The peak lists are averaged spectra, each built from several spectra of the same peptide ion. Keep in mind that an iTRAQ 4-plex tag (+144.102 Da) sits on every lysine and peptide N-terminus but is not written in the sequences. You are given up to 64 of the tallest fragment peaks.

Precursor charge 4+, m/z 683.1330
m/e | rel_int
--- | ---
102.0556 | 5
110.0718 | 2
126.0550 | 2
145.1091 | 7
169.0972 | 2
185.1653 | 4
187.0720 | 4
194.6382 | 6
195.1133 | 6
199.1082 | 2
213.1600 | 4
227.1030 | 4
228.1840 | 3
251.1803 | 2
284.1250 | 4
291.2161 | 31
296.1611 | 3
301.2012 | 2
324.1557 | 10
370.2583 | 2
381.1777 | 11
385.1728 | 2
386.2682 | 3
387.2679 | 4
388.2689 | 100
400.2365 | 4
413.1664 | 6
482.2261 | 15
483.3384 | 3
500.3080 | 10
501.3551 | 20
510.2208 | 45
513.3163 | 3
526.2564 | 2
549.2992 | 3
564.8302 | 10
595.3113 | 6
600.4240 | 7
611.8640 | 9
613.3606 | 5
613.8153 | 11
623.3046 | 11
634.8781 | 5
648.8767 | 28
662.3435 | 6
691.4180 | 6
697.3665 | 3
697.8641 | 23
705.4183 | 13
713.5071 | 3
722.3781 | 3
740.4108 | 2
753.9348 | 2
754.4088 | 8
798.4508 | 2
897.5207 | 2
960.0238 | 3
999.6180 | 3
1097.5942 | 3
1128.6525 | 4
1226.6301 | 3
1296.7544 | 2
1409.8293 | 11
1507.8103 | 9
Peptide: SVS[Phospho]LVKDEPALPPEGELVLPK
P(correct): 75%
Alternatives: S[Phospho]VSLVKDEPALPPEGELVLPK 25%
The fragments leave the site open.
Protein match: NHS-like protein 2 (Nhsl2, B1AXH1); Residues: 573-593; Species: Mus musculus
Fragment ions (first sequence):
388.2689 → y2
510.2208 → internal PPEGE
291.2161 → y1
648.8767 → b10-H3PO4(2+)
697.8641 → b10(2+)
501.3551 → y3
705.4183 → b11-H3PO4(2+)
613.8153 → b8(2+)
623.3046 → internal PPEGEL
381.1777 → internal PPEG
1409.8293 → b11-H3PO4
500.3080 → b7-H3PO4(2+)
564.8302 → b8-H3PO4(2+)
324.1557 → internal PPE
611.8640 → y10(2+)
1507.8103 → b11
754.4088 → b11(2+)
145.1091 → tag ion
600.4240 → y4
413.1664 → internal DEPA
195.1133 → internal PP
194.6382 → y2(2+)
662.3435 → b9(2+)
613.3606 → b9-H3PO4(2+)
102.0556 → Imm-E
284.1250 → internal PEG
227.1030 → internal EP
213.1600 → internal LV
1128.6525 → b8-H3PO4
185.1653 → internal LV-CO
400.2365 → b3-H3PO4
187.0720 → internal EG
1226.6301 → b8
999.6180 → b7-H3PO4
960.0238 → b16-H3PO4(2+)
483.3384 → y3-H2O
513.3163 → b4-H3PO4
549.2992 → b7(2+)
1097.5942 → b7
713.5071 → y5
199.1082 → internal EP-CO
1296.7544 → b10-H3PO4
370.2583 → y2-H2O
526.2564 → internal PEGEL
169.0972 → internal PA
251.1803 → y3(2+)

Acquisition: Species: Mus musculus. Fragmentation by HCD.